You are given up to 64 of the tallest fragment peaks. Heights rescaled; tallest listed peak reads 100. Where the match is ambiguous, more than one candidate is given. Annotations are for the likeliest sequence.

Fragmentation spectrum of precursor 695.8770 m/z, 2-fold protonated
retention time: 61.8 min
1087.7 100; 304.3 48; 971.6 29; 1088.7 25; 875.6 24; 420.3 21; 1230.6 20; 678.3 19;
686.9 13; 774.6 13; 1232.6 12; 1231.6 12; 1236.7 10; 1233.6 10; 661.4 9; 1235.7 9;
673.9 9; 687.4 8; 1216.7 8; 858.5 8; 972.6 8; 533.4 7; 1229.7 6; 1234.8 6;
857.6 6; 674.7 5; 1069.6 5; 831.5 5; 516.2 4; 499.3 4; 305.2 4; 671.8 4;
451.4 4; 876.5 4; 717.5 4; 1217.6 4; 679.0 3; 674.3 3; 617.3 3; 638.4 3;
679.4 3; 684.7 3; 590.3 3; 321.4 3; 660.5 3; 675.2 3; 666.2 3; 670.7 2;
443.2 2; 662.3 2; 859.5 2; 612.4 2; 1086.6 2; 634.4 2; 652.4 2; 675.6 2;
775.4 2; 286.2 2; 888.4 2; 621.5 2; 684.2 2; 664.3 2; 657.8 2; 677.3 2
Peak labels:
mz,ion
1087.7,b8+
304.3,y2+
971.6,y9+
1088.7,b8+ M+1
875.6,b6+
420.3,b1+
686.9,parent-H2O++
774.6,b5+
661.4,b4+
1216.7,b9+
858.5,y8+
972.6,b7+
533.4,b2+
857.6,b6-H2O+
1069.6,b8-H2O+
516.2,y4+
499.3,y4-NH3+
876.5,b6+ M+1
1217.6,b9+ M+1
617.3,y5+
590.3,b3+
662.3,b4+ M+1
859.5,y8+ M+1
775.4,b5+ M+1
286.2,y2-H2O+
Match: [TMTpro]-DLGALTPDER, 99%
Mods: a TMTpro tag on the N-terminus; Calculated monoisotopic mass: 1389.7424 Da; Precursor mass error: -2.2 ppm; Bond coverage: 9 of 9; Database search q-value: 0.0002; From protein: Putative ATP-dependent RNA helicase DHX57 (DHX57, Q6P158); Protein positions: 1042-1051; Precursor neutral mass: 1389.739 Da; Order not fixed by the main ion series: none

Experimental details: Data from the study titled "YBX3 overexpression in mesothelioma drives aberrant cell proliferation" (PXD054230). The sample analysed here came from Homo sapiens. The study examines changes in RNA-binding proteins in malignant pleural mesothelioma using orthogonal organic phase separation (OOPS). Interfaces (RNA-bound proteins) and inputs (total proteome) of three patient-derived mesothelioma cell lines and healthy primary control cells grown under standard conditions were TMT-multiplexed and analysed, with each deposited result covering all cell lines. Conditions of this sample: material: cultured cells; extract: OOPS interface (RNA-bound proteins); mixed conditions: mesothelioma patient-derived cell lines 7T, 8T, 13T and healthy primary control cells. Proteolysis: trypsin. Instrument used: Orbitrap Fusion Lumos. Fragmentation used: CID. Fragment tolerance: 0.5 m/z.